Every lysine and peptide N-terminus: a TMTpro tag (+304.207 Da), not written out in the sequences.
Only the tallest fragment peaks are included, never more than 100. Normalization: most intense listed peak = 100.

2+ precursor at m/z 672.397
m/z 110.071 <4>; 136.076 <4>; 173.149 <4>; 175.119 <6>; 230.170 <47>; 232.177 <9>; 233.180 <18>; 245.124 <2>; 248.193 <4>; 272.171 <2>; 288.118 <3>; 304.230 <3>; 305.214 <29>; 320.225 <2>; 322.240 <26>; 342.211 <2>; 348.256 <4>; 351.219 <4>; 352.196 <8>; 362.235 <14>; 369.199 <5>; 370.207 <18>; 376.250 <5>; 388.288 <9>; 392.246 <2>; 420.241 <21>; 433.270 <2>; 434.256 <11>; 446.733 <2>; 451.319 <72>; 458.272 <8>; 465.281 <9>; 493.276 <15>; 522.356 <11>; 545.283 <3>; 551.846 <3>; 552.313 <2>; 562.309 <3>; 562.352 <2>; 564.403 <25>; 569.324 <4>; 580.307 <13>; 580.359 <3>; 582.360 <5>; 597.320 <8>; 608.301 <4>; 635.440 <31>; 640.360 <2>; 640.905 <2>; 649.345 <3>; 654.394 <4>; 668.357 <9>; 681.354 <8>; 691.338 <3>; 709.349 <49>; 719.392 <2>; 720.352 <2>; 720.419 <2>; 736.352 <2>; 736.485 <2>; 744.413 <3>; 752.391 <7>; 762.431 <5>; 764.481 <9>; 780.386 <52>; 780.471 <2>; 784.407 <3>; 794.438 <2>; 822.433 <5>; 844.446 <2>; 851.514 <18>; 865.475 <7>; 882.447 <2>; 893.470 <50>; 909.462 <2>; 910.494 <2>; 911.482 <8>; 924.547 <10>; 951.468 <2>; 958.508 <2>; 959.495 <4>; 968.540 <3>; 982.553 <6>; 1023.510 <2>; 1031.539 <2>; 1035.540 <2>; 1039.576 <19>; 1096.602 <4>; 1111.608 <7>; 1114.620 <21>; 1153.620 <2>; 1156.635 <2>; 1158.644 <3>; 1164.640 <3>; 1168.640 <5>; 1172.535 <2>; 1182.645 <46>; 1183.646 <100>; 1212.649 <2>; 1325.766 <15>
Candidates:
1. GMSEALK, probability 0.99
Formula: C46[13C]14H104N10[15N]4O17S | Bond coverage: 6 of 6 | From protein: Mth938 domain-containing protein (Aamdc, Q8R0P4) | Protein positions: 70-76 | Neutral mass: 1342.779 Da | Residues whose order the peaks leave open: none
Peak identities: int SEA = 288.118, tag ion = 305.214, b1 = 362.235, y1 = 451.319, a2 = 465.281, b2 = 493.276, a3 = 552.313, y2 = 564.403, b3 = 580.307, y3 = 635.440, a4 = 681.354, b4-H2O = 691.338, b4 = 709.349, a5 = 752.391, y4 = 764.481, b5 = 780.386, y5 = 851.514, a6 = 865.475, b6 = 893.470, y6 = 982.553

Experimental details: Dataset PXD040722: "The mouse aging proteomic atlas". Sample: Mus musculus. Recorded for this sample: strain: C57BL/6J; genotype: wild type; mixed in run: ages 6, 15, 24 and 30 months. The peptides result from digestion with trypsin. Note that the instrument was Orbitrap Fusion Lumos.